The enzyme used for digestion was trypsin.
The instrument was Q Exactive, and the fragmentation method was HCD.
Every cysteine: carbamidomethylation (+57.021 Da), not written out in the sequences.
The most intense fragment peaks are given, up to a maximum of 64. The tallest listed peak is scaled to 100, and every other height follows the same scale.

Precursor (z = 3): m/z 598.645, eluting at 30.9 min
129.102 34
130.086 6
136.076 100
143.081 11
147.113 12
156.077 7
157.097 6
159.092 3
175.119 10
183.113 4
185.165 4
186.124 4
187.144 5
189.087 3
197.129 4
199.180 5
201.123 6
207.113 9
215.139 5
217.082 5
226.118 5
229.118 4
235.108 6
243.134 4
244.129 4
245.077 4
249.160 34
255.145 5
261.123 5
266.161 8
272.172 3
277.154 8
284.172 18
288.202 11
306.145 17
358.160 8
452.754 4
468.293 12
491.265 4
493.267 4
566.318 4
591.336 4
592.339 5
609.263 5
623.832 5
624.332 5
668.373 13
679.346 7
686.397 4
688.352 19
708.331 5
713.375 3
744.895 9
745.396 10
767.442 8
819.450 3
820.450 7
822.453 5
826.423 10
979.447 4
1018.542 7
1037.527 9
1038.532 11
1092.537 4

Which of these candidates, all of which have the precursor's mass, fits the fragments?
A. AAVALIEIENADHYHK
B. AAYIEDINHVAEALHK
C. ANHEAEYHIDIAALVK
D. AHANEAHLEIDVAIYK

Choose B, AAYIEDINHVAEALHK. The counts of b and y ions that match are 4 for A, 14 for B, 1 for C and 1 for D.

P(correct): 0.99
Fragment annotation:
y1-H2O: 129.102
y1-NH3: 130.086
immonium Y: 136.076
b2: 143.081
y1: 147.113
int DI-CO: 201.123
int AY-CO: 207.113
int IE-CO: 215.139
int ED-CO: 217.082
int DI: 229.118
int AY: 235.108
int IE: 243.134
int ED: 245.077
int YI-CO: 249.160
y2-H2O: 266.161
int YI: 277.154
y2: 284.172
b3: 306.145
int IED: 358.160
y8^2: 452.754
y4: 468.293
y10^2: 566.318
y11^2: 623.832
y11^2 13C: 624.332
y6: 668.373
y12-H2O^2: 679.346
y12^2: 688.352
y13^2: 744.895
y13^2 13C: 745.396
y7: 767.442
y14^2: 826.423
y9: 1018.542